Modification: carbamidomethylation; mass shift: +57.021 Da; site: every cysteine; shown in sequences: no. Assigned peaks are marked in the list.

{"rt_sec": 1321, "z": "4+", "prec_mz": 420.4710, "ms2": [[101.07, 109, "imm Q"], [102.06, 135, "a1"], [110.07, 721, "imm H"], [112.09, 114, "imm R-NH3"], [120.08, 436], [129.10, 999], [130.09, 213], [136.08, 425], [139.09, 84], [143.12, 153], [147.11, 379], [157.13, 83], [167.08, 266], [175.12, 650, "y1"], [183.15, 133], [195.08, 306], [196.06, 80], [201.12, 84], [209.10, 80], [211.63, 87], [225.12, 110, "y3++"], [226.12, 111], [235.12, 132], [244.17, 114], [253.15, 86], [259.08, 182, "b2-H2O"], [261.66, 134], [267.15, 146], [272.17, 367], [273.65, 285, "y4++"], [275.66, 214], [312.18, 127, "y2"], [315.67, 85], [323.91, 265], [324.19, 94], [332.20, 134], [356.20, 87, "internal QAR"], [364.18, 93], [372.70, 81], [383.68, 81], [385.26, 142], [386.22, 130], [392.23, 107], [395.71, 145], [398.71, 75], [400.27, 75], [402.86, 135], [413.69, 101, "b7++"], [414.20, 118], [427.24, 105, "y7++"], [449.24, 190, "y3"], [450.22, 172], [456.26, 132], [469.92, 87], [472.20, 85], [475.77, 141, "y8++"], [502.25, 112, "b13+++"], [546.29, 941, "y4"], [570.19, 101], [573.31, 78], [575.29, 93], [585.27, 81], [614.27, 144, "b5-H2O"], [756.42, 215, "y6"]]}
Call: EM[+15.9949]QARPPPPIPHHR
Estimated confidence: 0.99
Mods: oxidation on M2
Calculated monoisotopic mass: 1677.8522 Da
Mass error: +1.6 ppm
Bond coverage: 7 of 13
Source protein: Transcriptional repressor NF-X1 (NFX1, Q12986)
Protein positions: 1079-1092
Organism: Homo sapiens
Residues the ladder does not order: E1-P6, P9-I10

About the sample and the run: Source organism: Homo sapiens. Enzyme used for proteolysis: trypsin. MS instrument: Q Exactive Plus | fragmentation: HCD.